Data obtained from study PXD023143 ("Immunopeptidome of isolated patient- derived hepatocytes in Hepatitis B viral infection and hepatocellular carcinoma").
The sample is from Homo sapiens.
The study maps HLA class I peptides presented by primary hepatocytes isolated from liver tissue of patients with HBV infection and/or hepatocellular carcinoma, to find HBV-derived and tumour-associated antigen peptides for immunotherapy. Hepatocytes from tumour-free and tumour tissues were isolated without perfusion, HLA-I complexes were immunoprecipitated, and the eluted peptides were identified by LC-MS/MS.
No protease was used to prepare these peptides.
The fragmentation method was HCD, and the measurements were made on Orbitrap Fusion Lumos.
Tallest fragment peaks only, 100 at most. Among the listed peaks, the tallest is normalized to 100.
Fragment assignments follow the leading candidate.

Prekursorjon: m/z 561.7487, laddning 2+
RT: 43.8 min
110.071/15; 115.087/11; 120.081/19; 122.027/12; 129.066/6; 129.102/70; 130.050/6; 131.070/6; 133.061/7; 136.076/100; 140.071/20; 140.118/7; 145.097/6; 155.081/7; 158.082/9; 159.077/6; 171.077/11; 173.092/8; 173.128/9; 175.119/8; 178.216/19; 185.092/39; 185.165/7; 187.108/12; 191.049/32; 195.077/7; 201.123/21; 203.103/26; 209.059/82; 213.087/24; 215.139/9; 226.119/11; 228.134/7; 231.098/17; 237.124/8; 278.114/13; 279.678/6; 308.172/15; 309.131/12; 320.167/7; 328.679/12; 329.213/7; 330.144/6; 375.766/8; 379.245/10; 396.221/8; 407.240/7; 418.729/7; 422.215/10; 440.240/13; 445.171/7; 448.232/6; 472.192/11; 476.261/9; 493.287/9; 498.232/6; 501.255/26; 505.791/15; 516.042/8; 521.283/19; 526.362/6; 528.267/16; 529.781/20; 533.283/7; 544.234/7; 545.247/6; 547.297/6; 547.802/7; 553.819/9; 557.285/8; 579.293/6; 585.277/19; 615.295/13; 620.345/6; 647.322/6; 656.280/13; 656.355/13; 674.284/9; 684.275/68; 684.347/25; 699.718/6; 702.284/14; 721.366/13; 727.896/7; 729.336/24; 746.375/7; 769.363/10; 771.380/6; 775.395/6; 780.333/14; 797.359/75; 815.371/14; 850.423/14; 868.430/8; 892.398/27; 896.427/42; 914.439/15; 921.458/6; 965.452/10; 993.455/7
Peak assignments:
  122.027 y1 +C
  209.059 y2 +S
  615.295 y6
  729.336 y7 +N
  892.398 y8 +Y
  993.455 y9 +T
  231.098 b2 +ET
  702.284 b6
  815.371 b7 +L
  914.439 b8 +V
  191.049 y2-H2O
  213.087 b2-H2O
  684.275 b6-H2O
  797.359 b7-H2O
  896.427 b8-H2O
  203.103 a2
  187.108 int(VS)
  278.114 int(YN)
  308.172 int(GHL)
  309.131 int(NGH)
  407.240 int(GHLV)
  422.215 int(NGHL)
  472.192 int(YNGH)
  110.071 H immonium
  136.076 Y immonium
Likeliest peptide: ETYNGHLVSC
Reliability: very strong
PTMs: none
Calculated monoisotopic mass: 1121.4812 Da
Matched intensity: 45%
Bond coverage: 8 of 9
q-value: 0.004
From protein: U6 snRNA-associated Sm-like protein LSm4 (LSM4, Q9Y4Z0)
Location: 23-32
Taxon: Homo sapiens
Observed mass: 1121.483 Da
Residues whose order the peaks leave open: G5-H6